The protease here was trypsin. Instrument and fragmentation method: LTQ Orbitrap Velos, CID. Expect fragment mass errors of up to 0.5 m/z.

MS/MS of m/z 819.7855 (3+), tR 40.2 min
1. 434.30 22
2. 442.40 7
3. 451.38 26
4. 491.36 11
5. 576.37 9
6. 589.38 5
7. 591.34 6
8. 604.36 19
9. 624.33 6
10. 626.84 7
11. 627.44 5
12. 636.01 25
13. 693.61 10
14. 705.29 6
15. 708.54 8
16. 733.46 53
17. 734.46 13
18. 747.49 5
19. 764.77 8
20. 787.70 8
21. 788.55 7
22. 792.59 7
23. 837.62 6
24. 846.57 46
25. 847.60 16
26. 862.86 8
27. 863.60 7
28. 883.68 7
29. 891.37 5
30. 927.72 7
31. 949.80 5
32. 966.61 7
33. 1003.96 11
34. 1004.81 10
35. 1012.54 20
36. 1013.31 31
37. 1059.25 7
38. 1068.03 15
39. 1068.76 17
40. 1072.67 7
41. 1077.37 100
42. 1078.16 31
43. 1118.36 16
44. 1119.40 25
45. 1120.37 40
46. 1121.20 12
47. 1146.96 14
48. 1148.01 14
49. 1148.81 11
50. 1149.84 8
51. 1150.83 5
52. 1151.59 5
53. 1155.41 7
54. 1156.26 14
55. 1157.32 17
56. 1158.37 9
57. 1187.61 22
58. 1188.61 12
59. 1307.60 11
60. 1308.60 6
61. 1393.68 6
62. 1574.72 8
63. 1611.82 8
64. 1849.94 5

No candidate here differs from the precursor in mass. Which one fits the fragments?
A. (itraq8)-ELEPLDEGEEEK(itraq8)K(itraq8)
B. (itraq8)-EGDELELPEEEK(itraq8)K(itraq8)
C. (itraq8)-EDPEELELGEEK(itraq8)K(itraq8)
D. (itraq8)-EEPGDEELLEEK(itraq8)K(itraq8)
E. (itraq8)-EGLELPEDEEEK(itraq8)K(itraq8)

Answer: E ((itraq8)-EGLELPEDEEEK(itraq8)K(itraq8)). Matched b and y ion counts: 10 for A, 10 for B, 8 for C, 8 for D and 18 for E.

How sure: 0.99
Matched peaks:
| m/z | ion |
|---|---|
| 733.46 | b4 |
| 846.57 | b5 |
| 451.38 | y1 |
| 636.01 | y5 2+ |
| 1187.61 | b8 |
| 434.30 | b1 |
| 1012.54 | y12 2+ |
| 604.36 | b3 |
| 847.60 | b5 isotope |
| 734.46 | b4 isotope |
| 1188.61 | b8 isotope |
| 491.36 | b2 |
| 693.61 | y6 2+ |
| 576.37 | a3 |
| 787.70 | b11 2+ |
| 1611.82 | y8 |
| 1574.72 | b11 |
| 1072.67 | b7 |
| 442.40 | y2 2+ |
| 883.68 | y2 |
| 927.72 | y10 2+ |